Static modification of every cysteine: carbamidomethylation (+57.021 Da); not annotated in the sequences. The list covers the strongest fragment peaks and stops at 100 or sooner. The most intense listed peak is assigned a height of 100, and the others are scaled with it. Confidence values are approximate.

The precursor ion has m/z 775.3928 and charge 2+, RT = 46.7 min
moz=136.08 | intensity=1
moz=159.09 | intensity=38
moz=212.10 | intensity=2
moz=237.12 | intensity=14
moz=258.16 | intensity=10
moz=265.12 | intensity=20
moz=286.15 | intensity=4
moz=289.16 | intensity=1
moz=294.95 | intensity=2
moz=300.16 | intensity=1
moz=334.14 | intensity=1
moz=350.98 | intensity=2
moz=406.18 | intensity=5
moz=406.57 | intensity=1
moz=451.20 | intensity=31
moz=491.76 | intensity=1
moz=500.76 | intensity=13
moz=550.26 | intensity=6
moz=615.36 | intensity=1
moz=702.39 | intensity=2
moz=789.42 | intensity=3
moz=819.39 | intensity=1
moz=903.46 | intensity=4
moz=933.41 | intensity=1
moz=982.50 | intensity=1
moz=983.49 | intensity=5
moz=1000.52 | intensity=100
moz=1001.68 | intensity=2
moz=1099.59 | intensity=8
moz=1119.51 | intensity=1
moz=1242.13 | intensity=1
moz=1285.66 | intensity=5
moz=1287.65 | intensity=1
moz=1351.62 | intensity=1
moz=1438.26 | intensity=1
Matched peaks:
289.16 y2+ +NR
615.36 y6+
702.39 y7+ +S
789.42 y8+ +S
903.46 y9+ +N
1000.52 y10+ +P
500.76 y10++
1099.59 y11+ +V
1285.66 y12+ +W
265.12 b2+ +TY
451.20 b3+ +W
550.26 b4+ +V
982.50 y10-H2O+
983.49 y10-NH3+
491.76 y10-H2O++
237.12 a2+
212.10 internal PN
258.16 internal WV-CO
286.15 internal WV
136.08 imm Y
159.09 imm W
Putative peptide: TYWVPNSSGGLVNR, 0.99
Mods: none; Chemical formula: C69H104N20O21; Mass error: +1.6 ppm; From protein: ATP-binding cassette sub-family C member 11 (ABCC11, Q96J66); Species: Homo sapiens; Observed mass: 1548.771 Da

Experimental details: Sample organism: Homo sapiens. Protease used: trypsin. Fragmentation: HCD.